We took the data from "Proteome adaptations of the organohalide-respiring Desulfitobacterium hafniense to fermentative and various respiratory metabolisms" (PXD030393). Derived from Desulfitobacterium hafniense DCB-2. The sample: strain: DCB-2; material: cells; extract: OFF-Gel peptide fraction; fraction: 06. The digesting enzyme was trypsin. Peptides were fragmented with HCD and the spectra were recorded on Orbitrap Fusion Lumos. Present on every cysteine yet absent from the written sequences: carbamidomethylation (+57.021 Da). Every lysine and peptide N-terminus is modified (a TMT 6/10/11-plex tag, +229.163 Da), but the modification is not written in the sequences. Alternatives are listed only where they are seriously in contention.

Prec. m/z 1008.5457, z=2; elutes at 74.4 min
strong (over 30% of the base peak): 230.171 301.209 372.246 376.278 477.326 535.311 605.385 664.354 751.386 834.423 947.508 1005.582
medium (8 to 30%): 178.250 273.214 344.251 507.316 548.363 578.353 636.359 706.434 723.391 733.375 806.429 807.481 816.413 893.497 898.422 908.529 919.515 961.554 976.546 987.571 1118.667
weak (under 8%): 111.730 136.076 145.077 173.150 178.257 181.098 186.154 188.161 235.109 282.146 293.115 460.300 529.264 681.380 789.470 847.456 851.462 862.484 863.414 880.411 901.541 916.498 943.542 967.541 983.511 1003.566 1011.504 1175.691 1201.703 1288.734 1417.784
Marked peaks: 376.278 is y1, 477.326 is y2, 548.363 is y3, 605.385 is y4, 706.434 is y5, 807.481 is y6, 908.529 is y7, 1005.582 is y8, 1118.667 is y9, 301.209 is b1, 372.246 is b2, 535.311 is b3, 664.354 is b4, 751.386 is b5, 898.422 is b6, 1011.504 is b7, 460.300 is y2-NH3, 789.470 is y6-H2O, 987.571 is y8-H2O, 1201.703 is y10-CH4SO, 1288.734 is y11-CH4SO, 1417.784 is y12-CH4SO, 733.375 is b5-H2O, 834.423 is b6-CH4SO, 880.411 is b6-H2O, 947.508 is b7-CH4SO, 273.214 is a1, 344.251 is a2, 507.316 is a3, 636.359 is a4, 723.391 is a5, 983.511 is a7, 976.546 is p-CH4SO^2, 235.109 is AY internal, 293.115 is YE internal, 529.264 is PTTTGA internal, 136.076 is imm(Y), 230.171 is tag ion
Candidate: AAYESM(+15.99)IPTTTGATK
Conf.: 99%
Elemental formula: C82[13C]8H148N18[15N]2O29S
Calculated monoisotopic mass: 2015.0651 Da
Explained intensity: 84%
Bond coverage: 14 of 14
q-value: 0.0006
Protein match: Glyceraldehyde-3-phosphate dehydrogenase (Dhaf_2756, B8FWG9)
Location: 201-215
Protein's organism: Desulfitobacterium hafniense
Observed mass: 2015.077 Da
Order not fixed by the main ion series: none